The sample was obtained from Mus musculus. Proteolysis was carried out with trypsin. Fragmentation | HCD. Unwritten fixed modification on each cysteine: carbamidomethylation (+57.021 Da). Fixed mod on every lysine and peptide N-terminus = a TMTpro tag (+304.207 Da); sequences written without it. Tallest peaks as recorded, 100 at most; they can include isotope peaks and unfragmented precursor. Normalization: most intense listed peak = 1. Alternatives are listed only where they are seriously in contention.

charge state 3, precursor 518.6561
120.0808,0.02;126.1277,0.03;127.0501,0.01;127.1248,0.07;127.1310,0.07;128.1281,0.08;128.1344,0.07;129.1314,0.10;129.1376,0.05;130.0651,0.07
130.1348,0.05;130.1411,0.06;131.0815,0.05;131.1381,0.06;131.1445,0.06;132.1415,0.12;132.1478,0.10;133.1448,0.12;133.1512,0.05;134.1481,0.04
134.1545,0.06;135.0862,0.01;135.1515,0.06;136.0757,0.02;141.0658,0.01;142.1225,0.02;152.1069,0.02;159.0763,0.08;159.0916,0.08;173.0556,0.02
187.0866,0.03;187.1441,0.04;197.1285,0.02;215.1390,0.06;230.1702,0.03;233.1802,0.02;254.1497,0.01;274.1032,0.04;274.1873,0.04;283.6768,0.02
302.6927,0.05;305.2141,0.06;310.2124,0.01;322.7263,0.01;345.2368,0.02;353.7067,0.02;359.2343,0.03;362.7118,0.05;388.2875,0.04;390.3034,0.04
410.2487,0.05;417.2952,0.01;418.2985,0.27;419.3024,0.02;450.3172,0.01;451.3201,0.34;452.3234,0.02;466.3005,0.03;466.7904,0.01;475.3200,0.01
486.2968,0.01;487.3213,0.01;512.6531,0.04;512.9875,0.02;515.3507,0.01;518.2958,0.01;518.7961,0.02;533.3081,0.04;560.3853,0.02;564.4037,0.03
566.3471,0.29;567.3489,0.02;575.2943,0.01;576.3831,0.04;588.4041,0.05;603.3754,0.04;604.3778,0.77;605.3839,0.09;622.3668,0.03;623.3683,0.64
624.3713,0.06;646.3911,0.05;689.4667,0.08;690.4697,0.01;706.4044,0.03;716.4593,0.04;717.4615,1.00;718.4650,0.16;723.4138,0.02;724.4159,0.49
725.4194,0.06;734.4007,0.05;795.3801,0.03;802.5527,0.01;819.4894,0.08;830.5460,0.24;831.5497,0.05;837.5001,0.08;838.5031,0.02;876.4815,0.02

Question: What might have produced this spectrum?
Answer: IWILTGDK (0.99)

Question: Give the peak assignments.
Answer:
ion	m/z
y1+	451.3201
y2+	566.3471
y2++	283.6768
y3+	623.3683
y4+	724.4159
y4++	362.7118
y5+	837.5001
b1+	418.2985
b2+	604.3778
b3+	717.4615
b4+	830.5460
y4-H2O+	706.4044
y4-H2O++	353.7067
y5-H2O+	819.4894
y5-H2O++	410.2487
y6-H2O++	466.7904
a1+	390.3034
a2+	576.3831
a3+	689.4667
a4+	802.5527
parent-H2O+++	512.6531
int. TG-CO	131.0815
int. TG-H2O	141.0658
int. TG	159.0763
int. GD	173.0556
int. LT-CO	187.1441
int. LT-H2O	197.1285
int. LT	215.1390
int. TGD	274.1032
imm W	159.0916
intact tag	305.2141
tag reporter	126.1277
tag reporter	127.1248
tag reporter	127.1310
tag reporter	128.1281
tag reporter	128.1344
tag reporter	129.1314
tag reporter	129.1376
tag reporter	130.1348
tag reporter	130.1411
tag reporter	131.1381
tag reporter	131.1445
tag reporter	132.1415
tag reporter	132.1478
tag reporter	133.1448
tag reporter	133.1512
tag reporter	134.1481
tag reporter	134.1545
tag reporter	135.1515
b1+ isotope	419.3024
y1+ isotope	452.3234
parent-H2O+++ isotope	512.9875
y2+ isotope	567.3489
b2+ isotope	605.3839
y3+ isotope	624.3713
a3+ isotope	690.4697
b3+ isotope	718.4650
y4+ isotope	725.4194
b4+ isotope	831.5497
y5+ isotope	838.5031

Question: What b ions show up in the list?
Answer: b1, b2, b3 and b4.

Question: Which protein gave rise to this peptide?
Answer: Phospholipid-transporting ATPase IA (Atp8a1, P70704), residues 681 to 688 (not unique: other genes encoding it, 1).